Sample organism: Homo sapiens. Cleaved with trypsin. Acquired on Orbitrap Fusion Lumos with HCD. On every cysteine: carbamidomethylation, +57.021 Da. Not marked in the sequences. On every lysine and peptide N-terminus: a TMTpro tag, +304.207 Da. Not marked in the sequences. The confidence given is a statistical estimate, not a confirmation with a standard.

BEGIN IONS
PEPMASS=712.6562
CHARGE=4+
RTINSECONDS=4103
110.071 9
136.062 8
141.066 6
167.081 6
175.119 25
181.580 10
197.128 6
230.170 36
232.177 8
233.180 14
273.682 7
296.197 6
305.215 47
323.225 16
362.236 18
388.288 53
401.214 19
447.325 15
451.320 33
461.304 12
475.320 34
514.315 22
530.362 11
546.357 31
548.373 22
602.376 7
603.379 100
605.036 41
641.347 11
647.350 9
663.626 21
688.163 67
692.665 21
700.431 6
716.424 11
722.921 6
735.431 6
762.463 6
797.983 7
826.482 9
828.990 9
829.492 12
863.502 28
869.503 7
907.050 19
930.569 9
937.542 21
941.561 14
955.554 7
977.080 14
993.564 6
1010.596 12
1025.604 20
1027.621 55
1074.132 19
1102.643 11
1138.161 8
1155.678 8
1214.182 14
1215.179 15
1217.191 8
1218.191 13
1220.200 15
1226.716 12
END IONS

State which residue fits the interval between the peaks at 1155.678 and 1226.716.
The gap equals 71.038 and corresponds to alanine (A), which has a residue mass of 71.037.

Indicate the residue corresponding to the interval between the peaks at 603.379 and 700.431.
The separation is 97.052, consistent with proline (P) at residue mass 97.053.

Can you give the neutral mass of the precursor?
2846.596 Da, i.e. (m/z − 1.00728) × 4.

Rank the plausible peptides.
GLAGPPAS[Phospho]PGKAQPPKPER
P(correct): 0.99
Lower-ranked matches: none in contention

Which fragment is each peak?
603.379: b4, 688.163: parent-H3PO4^4, 1027.621: y6, 305.215: cleaved tag, 605.036: y11^3, 475.320: b2, 546.357: b3, 175.119: y1, 514.315: y6^2, 937.542: b8-H3PO4, 1025.604: y14-H3PO4^2, 401.214: y3, 907.050: y11^2, 1074.132: y15-H3PO4^2, 362.236: b1, 447.325: a2, 941.561: y12-H3PO4^2, 977.080: y13-H3PO4^2, 1010.596: y6-NH3, 1226.716: y8, 530.362: int PK, 1102.643: y16-H3PO4^2, 930.569: y5, 1138.161: y17-H3PO4^2, 1155.678: y7, 797.983: b12-H3PO4^2, 762.463: b11-H3PO4^2, 700.431: b5

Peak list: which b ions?
b1, b2, b3, b4 and b5.